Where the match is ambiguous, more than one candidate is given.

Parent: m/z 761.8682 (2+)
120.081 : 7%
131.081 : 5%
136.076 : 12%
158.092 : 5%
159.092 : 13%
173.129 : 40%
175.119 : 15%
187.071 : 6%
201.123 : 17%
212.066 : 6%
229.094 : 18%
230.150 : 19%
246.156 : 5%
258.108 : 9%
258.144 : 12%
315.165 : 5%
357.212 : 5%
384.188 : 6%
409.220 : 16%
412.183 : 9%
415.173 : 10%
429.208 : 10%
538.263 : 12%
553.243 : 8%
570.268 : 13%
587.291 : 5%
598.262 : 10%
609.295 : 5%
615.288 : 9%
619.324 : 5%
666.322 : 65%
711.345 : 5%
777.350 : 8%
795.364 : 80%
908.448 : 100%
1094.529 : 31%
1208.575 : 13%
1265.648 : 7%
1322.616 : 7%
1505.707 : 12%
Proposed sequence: SLNNWLEGAEYAR - almost certain, 99%
Calculated monoisotopic mass: 1521.7212 Da
Precursor error: +0.4 ppm
Intensity explained: 84%
Backbone bonds with an ion: 11 of 12
Taxon: Verticillium dahliae
Measured neutral mass: 1521.722 Da
Fragment matches:
ion	m/z
Y immonium	136.076
y1-NH3	158.092
W immonium	159.092
a2	173.129
y1	175.119
int(EG)	187.071
b2	201.123
int(NN)	229.094
y2	246.156
int(EGA)	258.108
b3	315.165
y3	409.220
b4-NH3	412.183
int(NNW)	415.173
b4	429.208
y4	538.263
a5	587.291
b5-NH3	598.262
y5	609.295
b5	615.288
y6	666.322
b6-NH3	711.345
y7-H2O	777.350
y7	795.364
y8	908.448
y9	1094.529
y10	1208.575
y11	1322.616

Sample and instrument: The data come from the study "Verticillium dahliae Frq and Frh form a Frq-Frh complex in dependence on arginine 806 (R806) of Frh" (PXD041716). The specimen is from Verticillium dahliae JR2. The sample: strain: JR2; material: mycelium; medium: simulated xylem medium; time: 2 days; extract: GFP pull-down eluate. The enzyme used for digestion was trypsin. The spectra were recorded on Q Exactive HF. Where isotope peaks gave a fragment's charge, it was converted to its singly charged m/z.